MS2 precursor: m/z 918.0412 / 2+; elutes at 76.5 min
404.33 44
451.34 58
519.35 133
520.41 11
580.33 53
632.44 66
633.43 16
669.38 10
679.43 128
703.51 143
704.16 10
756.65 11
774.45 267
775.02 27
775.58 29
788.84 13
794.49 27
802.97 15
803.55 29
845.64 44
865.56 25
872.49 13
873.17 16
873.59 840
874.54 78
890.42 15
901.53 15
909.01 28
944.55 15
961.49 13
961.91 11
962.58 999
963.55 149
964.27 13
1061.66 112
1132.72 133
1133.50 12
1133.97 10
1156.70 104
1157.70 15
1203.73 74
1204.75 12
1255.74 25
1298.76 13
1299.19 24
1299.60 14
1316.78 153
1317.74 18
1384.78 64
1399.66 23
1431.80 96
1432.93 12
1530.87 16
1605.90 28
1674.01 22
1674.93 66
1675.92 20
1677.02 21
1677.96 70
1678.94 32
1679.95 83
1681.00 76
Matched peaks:
y1: 451.34
y2: 580.33
y3: 679.43
y4: 794.49
y5: 865.56
y6: 962.58
y7: 1061.66
y8: 1132.72
y9: 1203.73
y10: 1316.78
y11: 1431.80
b1: 404.33
b2: 519.35
b3: 632.44
b4: 703.51
b5: 774.45
b6: 873.59
b9: 1156.70
b10: 1255.74
b11: 1384.78
a6: 845.64
parent-H2O²⁺: 909.01
b2 M+1: 520.41
b3 M+1: 633.43
b6 M+1: 874.54
y6 M+1: 963.55
b9 M+1: 1157.70
y9 M+1: 1204.75
y10 M+1: 1317.74
y11 M+1: 1432.93
Proposed sequence: (+304.21)-VDLAAVPADVEK(+304.21) (confident, 99%)
Mods: a TMTpro tag on the N-terminus and a TMTpro tag on K12
Monoisotopic mass: 1834.0697 Da
Mass error: -1.0 ppm
Intensity explained: 83%
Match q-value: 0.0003
Source protein: Tellurium resistance protein TerD (KY5_2444c, A0A291Q782)
Protein's organism: Streptomyces formicae
Measured neutral mass: 1834.068 Da
Order taken from the database: none

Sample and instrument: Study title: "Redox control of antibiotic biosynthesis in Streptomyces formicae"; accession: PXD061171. Material from Streptomyces formicae was analysed. Sample conditions: material: whole-cell biomass; medium: SFM agar; time: 5 days growth. For digestion, trypsin was used. Instrument: Orbitrap Eclipse (fragmentation by CID). Low-resolution MS/MS; allow 0.5 m/z on fragment masses.